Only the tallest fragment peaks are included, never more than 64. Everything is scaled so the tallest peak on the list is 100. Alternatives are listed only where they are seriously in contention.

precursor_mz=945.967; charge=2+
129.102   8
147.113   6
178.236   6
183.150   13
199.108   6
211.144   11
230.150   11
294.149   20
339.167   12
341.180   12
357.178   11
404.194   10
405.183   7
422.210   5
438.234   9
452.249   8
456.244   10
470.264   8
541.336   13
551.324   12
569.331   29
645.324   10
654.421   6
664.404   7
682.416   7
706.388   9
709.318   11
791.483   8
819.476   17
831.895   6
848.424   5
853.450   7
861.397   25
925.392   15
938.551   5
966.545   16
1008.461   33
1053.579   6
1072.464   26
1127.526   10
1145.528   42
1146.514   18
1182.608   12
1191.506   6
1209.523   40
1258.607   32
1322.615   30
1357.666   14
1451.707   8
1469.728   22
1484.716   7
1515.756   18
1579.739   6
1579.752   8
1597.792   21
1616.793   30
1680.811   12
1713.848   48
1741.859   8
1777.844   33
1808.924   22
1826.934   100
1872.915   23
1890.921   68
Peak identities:
ion	m/z
y1 +K	147.113
y2 +M[Oxidation]	294.149
y3 +Q	422.210
y6 +GTE	709.318
y8 +SE	925.392
y9 +F	1072.464
y10 +H	1209.523
y11 +L	1322.615
y14 +GTV	1579.739
y15 +T	1680.811
y16 +P	1777.844
b2 +LP	211.144
b5 +TGT	470.264
b6 +V	569.331
b7 +L	682.416
b8 +H	819.476
b9 +F	966.545
b10 +S	1053.579
b11 +E	1182.608
b14 +GTE	1469.728
b15 +Q	1597.792
y1-H2O	129.102
y2-CH4SO	230.150
y3-H2O	404.194
y3-NH3	405.183
y6-CH4SO	645.324
y8-CH4SO	861.397
y9-CH4SO	1008.461
y10-CH4SO	1145.528
y10-H2O	1191.506
y11-CH4SO	1258.607
y14-CH4SO	1515.756
y15-CH4SO	1616.793
y15-H2O++	831.895
y16-CH4SO	1713.848
b5-H2O	452.249
b6-H2O	551.324
b7-H2O	664.404
b14-H2O	1451.707
b15-H2O	1579.752
a2	183.150
a6	541.336
a7	654.421
a8	791.483
a9	938.551
prec	1890.921
PTGT internal	357.178
PTGTV internal	456.244
ID: LPTGTVLHFSEGTEQM[Oxidation]K [0.99]
Elemental formula: C82H131N21O28S
Explained intensity: 76%
Protein: La protein homolog (LOC113506909, A0A7E5WXI8)
Location: 241-257

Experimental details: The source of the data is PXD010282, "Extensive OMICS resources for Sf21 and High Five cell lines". The study's record names Spodoptera frugiperda and Trichoplusia ni. Peptides were generated by digestion with trypsin. Multiply charged fragments may be listed at their singly charged m/z, since the data were charge-deconvoluted.